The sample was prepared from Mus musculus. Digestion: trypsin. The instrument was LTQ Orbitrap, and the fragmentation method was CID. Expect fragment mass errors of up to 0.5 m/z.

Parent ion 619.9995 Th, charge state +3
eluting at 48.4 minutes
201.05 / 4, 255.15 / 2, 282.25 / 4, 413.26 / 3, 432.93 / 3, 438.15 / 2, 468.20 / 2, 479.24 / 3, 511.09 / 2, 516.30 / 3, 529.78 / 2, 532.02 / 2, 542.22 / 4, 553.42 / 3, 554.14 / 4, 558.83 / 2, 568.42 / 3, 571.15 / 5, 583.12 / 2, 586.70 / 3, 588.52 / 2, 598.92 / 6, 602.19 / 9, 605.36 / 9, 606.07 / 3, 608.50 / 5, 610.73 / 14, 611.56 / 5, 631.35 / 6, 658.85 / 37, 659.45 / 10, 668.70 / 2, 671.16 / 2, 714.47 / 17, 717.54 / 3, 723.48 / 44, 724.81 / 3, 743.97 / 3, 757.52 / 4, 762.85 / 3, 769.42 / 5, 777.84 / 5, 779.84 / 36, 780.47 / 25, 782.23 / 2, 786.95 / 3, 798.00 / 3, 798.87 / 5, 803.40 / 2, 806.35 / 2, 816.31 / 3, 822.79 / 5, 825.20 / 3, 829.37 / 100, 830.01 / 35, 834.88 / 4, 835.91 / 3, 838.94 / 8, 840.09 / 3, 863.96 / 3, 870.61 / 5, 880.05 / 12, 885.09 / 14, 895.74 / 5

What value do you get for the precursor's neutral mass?
It comes to 1856.977 Da, via (m/z − 1.00728) × 3.

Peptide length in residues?
It contains 16 residues.

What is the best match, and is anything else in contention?
VTVLEGDILDAQC(cam)LRR
Estimated confidence: near certain

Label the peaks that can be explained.
y6 803.40 | y8^2 516.30 | y11^2 658.85 | y12^2 723.48 | y13^2 779.84 | y14^2 829.37 | y15^2 880.05 | b2 201.05 | b4 413.26 | b5 542.22

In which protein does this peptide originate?
3 beta-hydroxysteroid dehydrogenase/Delta 5-->4-isomerase type 1 (Hsd3b1, P24815), residues 56 to 71.

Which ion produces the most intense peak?
m/z 829.37 is labelled y14^2, which refers to the last 14 residues (VLEGDILDAQCLRR), charge 2+.

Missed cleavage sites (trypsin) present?
1, located after R15.

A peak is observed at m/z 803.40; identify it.
m/z 803.40 represents y6, namely the last 6 residues (AQCLRR), charge 1+.